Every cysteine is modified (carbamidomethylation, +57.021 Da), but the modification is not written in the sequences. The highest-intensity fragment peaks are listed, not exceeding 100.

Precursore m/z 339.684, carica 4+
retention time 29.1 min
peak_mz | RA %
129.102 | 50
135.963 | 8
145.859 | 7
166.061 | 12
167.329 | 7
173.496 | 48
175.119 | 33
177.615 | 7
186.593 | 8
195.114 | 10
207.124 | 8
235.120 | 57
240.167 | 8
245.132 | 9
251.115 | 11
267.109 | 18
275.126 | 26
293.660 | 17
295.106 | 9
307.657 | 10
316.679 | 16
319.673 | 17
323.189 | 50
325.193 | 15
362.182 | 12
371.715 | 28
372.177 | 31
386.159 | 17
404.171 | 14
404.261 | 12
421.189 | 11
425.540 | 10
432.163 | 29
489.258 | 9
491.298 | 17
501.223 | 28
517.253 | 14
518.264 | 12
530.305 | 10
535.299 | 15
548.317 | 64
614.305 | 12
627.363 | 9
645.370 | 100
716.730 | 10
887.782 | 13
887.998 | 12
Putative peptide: PHHELPPGSTKR, high, 99%
Modifications: none; Formula: C59H94N20O17; Calculated mass: 1354.7106 Da; Explained intensity: 62%; Protein match: Cellular tumor antigen p53 (TP53, P04637); Residues: 295-306; Taxon: Homo sapiens; Neutral mass: 1354.707 Da; Cleavage: one end was not made by the enzyme; Order taken from the database: P1-H2, T10-K11
Assigned peaks:
175.119: y1
186.593: b3 2+
195.114: internal PP
207.124: a2
235.120: b2
251.115: b4 2+
267.109: internal HE
275.126: internal HH
307.657: b5 2+
323.189: y6 2+
371.715: y7 2+
372.177: b3
386.159: internal HHE-H2O
404.171: internal HHE
404.261: y3
491.298: y4
501.223: b4
517.253: internal HHEL
530.305: y5-H2O
548.317: y5
614.305: b5
627.363: y6-H2O
645.370: y6

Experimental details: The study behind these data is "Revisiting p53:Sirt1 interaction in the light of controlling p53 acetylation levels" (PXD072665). This sample is of Homo sapiens origin. The sample: material: recombinant acetylated p53 with Sirt1; genotype: p53 wild type (tetrameric), acetylated by p300; treatment: Sirt1 deacetylation with NAD+; time: 0 min after Sirt1 addition; extract: ArgC digest. Peptides were fragmented with HCD.